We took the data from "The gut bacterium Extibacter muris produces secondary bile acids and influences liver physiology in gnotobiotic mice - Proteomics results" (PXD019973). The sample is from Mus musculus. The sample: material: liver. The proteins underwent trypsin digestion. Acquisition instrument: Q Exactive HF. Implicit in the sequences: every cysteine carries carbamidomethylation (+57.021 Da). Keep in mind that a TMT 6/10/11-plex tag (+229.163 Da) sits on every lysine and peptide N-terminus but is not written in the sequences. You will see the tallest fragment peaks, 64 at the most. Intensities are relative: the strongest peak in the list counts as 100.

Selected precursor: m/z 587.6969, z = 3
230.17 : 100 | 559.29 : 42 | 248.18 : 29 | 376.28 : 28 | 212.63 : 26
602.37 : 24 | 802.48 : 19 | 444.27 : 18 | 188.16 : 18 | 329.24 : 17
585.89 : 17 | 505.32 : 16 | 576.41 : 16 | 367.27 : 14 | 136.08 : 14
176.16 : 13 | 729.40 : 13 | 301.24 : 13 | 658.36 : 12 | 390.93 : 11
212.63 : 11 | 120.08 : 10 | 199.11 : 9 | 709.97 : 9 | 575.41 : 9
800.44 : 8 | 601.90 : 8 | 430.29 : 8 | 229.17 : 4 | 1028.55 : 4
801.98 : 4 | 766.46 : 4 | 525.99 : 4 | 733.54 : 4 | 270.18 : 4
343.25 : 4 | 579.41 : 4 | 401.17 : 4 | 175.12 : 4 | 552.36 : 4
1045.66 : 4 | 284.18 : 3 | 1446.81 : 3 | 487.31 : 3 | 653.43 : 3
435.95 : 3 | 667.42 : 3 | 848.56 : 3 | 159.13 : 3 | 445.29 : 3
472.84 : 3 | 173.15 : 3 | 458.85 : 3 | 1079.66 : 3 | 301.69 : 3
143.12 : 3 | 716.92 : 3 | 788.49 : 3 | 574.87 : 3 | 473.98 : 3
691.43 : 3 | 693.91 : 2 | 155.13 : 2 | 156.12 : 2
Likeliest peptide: VDDVAALDKK, very high, 99%
Formula: C70[13C]12H140N15[15N]3O23; Theoretical neutral mass: 1760.0652 Da; Mass error: +2.1 ppm; Intensity explained: 46%; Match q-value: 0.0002; From protein: Glycogen phosphorylase, liver form (Pygl, Q9ET01); Position in protein: 716-725; Organism: Mus musculus; Precursor neutral mass: 1760.069 Da
Peak assignments: 230.17 cleaved tag, 301.24 a1, 329.24 b1, 367.27 y2^2, 376.28 y1, 401.17 int. DDVA, 444.27 b2, 552.36 y6^2, 559.29 b3, 601.90 y7^2, 658.36 b4, 716.92 y9^2, 729.40 b5, 733.54 y2, 800.44 b6, 848.56 y3, 1028.55 b8